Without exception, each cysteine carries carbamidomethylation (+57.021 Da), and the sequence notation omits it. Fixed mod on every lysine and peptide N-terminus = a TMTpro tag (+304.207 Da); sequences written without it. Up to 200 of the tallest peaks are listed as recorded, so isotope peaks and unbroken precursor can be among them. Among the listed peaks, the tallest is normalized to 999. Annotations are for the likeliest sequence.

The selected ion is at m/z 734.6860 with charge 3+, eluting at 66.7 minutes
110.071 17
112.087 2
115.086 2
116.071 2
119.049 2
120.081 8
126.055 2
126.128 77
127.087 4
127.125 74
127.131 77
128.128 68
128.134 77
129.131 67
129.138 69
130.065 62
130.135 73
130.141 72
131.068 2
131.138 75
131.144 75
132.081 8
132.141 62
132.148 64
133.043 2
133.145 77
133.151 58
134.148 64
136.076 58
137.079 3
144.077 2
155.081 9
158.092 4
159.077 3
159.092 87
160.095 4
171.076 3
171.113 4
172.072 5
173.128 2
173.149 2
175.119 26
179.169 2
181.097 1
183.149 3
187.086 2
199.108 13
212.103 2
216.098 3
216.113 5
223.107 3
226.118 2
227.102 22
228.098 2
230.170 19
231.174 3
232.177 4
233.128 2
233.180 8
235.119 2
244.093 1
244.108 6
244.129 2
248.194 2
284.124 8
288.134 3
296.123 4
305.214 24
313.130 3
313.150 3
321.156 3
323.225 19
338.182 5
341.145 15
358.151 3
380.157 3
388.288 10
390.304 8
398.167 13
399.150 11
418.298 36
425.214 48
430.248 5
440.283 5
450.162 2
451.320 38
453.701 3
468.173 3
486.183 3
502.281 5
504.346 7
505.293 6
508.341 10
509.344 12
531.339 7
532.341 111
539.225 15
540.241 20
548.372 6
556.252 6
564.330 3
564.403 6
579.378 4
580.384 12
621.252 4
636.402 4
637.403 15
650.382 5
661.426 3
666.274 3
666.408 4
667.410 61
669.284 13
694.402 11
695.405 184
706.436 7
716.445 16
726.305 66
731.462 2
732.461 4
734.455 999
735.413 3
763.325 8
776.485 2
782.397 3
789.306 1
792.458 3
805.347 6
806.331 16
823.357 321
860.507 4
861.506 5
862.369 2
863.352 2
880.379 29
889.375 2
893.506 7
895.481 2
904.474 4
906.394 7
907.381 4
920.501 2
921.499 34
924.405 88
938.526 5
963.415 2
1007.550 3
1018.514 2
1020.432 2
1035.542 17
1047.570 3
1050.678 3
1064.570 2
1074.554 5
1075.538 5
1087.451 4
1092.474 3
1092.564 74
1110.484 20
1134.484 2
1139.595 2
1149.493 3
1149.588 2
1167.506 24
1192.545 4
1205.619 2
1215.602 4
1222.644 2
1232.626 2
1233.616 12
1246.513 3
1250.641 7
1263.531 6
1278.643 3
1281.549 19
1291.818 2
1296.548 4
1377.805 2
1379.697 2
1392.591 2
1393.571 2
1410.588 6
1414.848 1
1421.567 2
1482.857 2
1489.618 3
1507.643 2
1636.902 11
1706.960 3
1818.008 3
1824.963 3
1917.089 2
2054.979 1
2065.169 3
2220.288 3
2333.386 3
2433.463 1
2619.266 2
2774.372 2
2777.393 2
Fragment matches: 823.357 y_7, 695.405 b_3, 532.341 b_2, 924.405 y_8, 159.092 Imm-W, 133.145 tag reporter, 128.134 tag reporter, 127.131 tag reporter, 126.128 tag reporter, 131.138 tag reporter, 131.144 tag reporter, 1092.564 b_7, 127.125 tag reporter, 130.135 tag reporter, 130.141 tag reporter, 129.138 tag reporter, 128.128 tag reporter, 129.131 tag reporter, 726.305 y_6, 132.148 tag reporter, 134.148 tag reporter, 132.141 tag reporter, 667.410 a_3, 136.076 Imm-Y, 133.151 tag reporter, 425.214 y_3, 418.298 b_1, 921.499 b_5, 175.119 y_1, 1167.506 y_10, 305.214 intact tag, 227.102 internal PE, 540.241 y_4, 1110.484 y_9, 1281.549 y_11, 1035.542 b_6, 806.331 y_7-NH3, 341.145 internal PEN, 199.108 internal TP, 398.167 internal PENG, 669.284 y_5, 399.150 internal PGED, 155.081 internal PG, 390.304 a_1, 284.124 internal PGE, 906.394 y_8-H2O, 504.346 a_2, 1250.641 a_8, 893.506 a_5, 805.347 y_7-H2O, 244.108 internal GW, 1263.531 y_11-H2O, 1410.588 y_12, 172.072 internal NG, 1074.554 b_7-H2O, 338.182 y_2, 1075.538 b_7-NH3, 216.113 internal GW-CO, 158.092 y_1-NH3, 160.095 Imm-W 13C, 127.087 internal PG-CO, 171.113 internal TP-CO, 904.474 b_5-NH3, 907.381 y_8-NH3, 1149.493 y_10-H2O, 1092.474 y_9-H2O, 137.079 Imm-Y 13C, 1007.550 a_6, 358.151 internal NGW, 486.183 internal PGEDS, 216.098 internal EN-CO, 321.156 y_2-NH3, 1278.643 b_8, 288.134 internal WT, 792.458 b_4, 453.701 y_8-H2O++, 1064.570 a_7, 144.077 internal NG-CO, 112.087 Imm-R-NH3, 1507.643 y_13, 1392.591 y_12-H2O, 1393.571 y_12-NH3, 1379.697 b_9, 1018.514 b_6-NH3, 181.097 internal TP-H2O, 244.093 internal EN
Assignment: LNYPENGWTPGEDSYR
Confidence in the match: almost certain
Modifications: only the fixed ones | Molecular formula: C92[13C]7H141N23[15N]2O32 | Mass error: +0.5 ppm | Cleavages seen: 15 of 15 | Protein match: Neuropilin-1 (Nrp1, Q9QWJ9) | Protein positions: 308-323 | Observed mass: 2201.036 Da

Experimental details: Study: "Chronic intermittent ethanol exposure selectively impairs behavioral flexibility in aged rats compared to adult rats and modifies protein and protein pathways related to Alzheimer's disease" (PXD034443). This sample is of Rattus norvegicus origin. Conditions of this sample: material: hippocampus; time: young adult (8 weeks old at start); tmt mix: ethanol gavage and water gavage rats; fraction: 19. Cleaved with trypsin. Recorded on Q Exactive HF.